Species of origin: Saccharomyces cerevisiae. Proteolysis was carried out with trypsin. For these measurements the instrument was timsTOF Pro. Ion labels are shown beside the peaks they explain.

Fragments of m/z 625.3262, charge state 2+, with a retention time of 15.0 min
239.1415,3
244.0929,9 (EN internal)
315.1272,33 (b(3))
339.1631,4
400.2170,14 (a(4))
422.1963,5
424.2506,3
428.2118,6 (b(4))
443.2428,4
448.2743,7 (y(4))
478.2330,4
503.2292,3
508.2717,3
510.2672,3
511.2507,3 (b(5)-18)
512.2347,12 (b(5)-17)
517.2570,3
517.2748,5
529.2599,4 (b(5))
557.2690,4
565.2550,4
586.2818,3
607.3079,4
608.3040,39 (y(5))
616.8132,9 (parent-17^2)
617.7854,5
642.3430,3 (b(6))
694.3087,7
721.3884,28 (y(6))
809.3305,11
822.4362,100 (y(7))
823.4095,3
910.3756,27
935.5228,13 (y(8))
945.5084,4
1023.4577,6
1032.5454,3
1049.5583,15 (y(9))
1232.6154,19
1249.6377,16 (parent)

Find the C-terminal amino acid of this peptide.
K (lysine).

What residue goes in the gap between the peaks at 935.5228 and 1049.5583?
A gap of 114.0355 fits asparagine (N), residue mass 114.0429.

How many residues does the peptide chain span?
It has 11 residues.

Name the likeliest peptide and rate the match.
AENITLC[Carbamidomethyl]SITK - 0.99

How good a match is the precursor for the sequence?
Referenced to the computed m/z of 625.3265, the error is -0.4 ppm.

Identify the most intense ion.
Ion: y(7). m/z: 822.4362. Corresponds to the last 7 residues (TLCSITK), charge 1+.